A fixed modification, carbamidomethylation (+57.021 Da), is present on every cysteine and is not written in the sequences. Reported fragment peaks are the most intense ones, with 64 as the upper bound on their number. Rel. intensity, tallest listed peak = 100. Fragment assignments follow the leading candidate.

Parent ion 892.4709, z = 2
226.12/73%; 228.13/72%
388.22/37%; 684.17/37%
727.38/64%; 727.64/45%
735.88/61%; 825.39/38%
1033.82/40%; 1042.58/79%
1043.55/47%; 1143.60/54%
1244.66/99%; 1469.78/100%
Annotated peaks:
1042.58 y9
1143.60 y10 +T
1244.66 y11 +T
1469.78 y13 +PQ
228.13 b2 +NL
226.12 int(PQ)
Candidate sequences:
1) NLSPQTTGNNENLLLR: 90%
Matched intensity: 56%
Backbone bonds with an ion: 5 of 15
Measured neutral mass: 1782.927 Da
Order taken from the database: N1-L2, P4-Q5, G8-R16

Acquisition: The sample: organism: Plasmodium falciparum; strain: NF54; extract: streptavidin pull-down of biotinylated proteins; method: nanoLC-MS/MS Orbitrap Exploris 480 DDA positive mode. Proteolysis: trypsin. Fragmentation mode: HCD.